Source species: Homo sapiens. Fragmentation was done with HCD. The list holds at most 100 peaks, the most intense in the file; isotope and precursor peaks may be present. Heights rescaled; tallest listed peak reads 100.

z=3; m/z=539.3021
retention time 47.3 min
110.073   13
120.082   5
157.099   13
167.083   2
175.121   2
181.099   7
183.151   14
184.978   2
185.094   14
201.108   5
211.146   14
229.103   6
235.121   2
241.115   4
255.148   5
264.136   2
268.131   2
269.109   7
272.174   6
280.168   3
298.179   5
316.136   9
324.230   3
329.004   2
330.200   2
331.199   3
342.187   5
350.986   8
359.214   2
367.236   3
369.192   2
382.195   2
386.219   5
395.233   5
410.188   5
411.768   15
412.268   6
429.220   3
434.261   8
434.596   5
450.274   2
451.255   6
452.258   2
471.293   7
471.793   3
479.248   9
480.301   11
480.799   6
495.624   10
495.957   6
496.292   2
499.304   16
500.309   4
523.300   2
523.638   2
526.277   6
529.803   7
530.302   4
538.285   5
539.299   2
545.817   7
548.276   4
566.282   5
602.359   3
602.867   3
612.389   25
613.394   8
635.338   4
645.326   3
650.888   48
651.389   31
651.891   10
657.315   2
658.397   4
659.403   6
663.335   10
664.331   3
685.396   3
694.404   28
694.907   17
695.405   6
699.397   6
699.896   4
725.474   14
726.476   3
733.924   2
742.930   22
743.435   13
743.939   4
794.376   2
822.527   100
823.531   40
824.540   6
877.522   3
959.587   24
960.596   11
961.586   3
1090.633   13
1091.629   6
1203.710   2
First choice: MPSPIMHPLILNPR [0.99]
Calculated mass: 1614.8738 Da; Precursor error: +6.6 ppm; Protein match: Transcription factor ETV6 (ETV6, P41212); Residues: 269-282; Organism: Homo sapiens; Order not shown by the fragments: none
Ions assigned: 175.121 y1, 272.174 y2, 386.219 y3, 499.304 y4, 612.389 y5, 725.474 y6, 822.527 y7, 411.768 y7 2+, 959.587 y8, 480.301 y8 2+, 1090.633 y9, 545.817 y9 2+, 1203.710 y10, 602.359 y10 2+, 650.888 y11 2+, 434.261 y11 3+, 694.404 y12 2+, 742.930 y13 2+, 495.624 y13 3+, 229.103 b2, 316.136 b3, 526.277 b5, 657.315 b6, 794.376 b7, 255.148 y2-NH3, 369.192 y3-NH3, 685.396 y12-H2O 2+, 733.924 y13-H2O 2+, 201.108 a2, 157.099 internal PS-CO, 167.083 internal PS-H2O, 183.151 internal PI-CO, 185.094 internal PS, 211.146 internal PI, 235.121 internal HP, 241.115 internal MH-CO, 269.109 internal MH, 280.168 internal SPI-H2O, 298.179 internal SPI, 324.230 internal PLI, 342.187 internal PIM, 382.195 internal IMH, 395.233 internal PSPI, 429.220 internal SPIM, 479.248 internal PIMH, 663.335 internal PSPIMH, 110.073 immonium H, 412.268 y7 2+ isotope, 434.596 y11 3+ isotope, 480.799 y8 2+ isotope, 495.957 y13 3+ isotope, 496.292 y13 3+ 2nd isotope, 500.309 y4 isotope, 613.394 y5 isotope, 651.389 y11 2+ isotope, 651.891 y11 2+ 2nd isotope, 694.907 y12 2+ isotope, 695.405 y12 2+ 2nd isotope, 726.476 y6 isotope, 743.435 y13 2+ isotope, 743.939 y13 2+ 2nd isotope, 823.531 y7 isotope, 824.540 y7 2nd isotope, 960.596 y8 isotope, 1091.629 y9 isotope